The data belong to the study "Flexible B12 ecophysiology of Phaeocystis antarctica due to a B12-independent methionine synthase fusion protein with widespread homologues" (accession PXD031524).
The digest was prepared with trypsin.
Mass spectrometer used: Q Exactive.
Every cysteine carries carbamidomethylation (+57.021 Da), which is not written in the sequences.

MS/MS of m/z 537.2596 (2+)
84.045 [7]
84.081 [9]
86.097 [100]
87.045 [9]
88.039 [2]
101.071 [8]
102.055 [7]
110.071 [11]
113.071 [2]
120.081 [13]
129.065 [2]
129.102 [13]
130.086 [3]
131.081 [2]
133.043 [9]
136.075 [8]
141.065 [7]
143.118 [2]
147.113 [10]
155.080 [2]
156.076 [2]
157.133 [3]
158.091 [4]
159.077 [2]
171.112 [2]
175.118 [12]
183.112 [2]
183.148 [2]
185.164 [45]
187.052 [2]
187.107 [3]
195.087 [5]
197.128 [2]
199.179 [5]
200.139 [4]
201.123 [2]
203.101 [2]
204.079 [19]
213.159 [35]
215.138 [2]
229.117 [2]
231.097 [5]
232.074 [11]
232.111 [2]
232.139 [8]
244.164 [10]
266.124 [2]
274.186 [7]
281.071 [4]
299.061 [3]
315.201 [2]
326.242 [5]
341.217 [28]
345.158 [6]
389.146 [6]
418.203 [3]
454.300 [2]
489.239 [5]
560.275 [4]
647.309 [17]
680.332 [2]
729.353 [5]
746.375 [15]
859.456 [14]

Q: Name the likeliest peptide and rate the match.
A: CAICDIPPK [99%]

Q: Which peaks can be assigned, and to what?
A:
84.081: imm. K-NH3
86.097: imm. L/I
88.039: imm. D
129.102: y1-H2O+
130.086: y1-NH3+
133.043: a1+
147.113: y1+
204.079: a2+
232.074: b2+
244.164: y2+
341.217: y3+
345.158: b3+
389.146: internal ICD
454.300: y4+
729.353: y6+
Likely interfering peptide: IVIVSAAGEGR (2+), giving y1+ 175.118, b2+ 213.159, y2+ 232.139, b3+ 326.242, y4+ 418.203, y5+ 489.239, y6+ 560.275, y7+ 647.309, y8+ 746.375, y9+ 859.456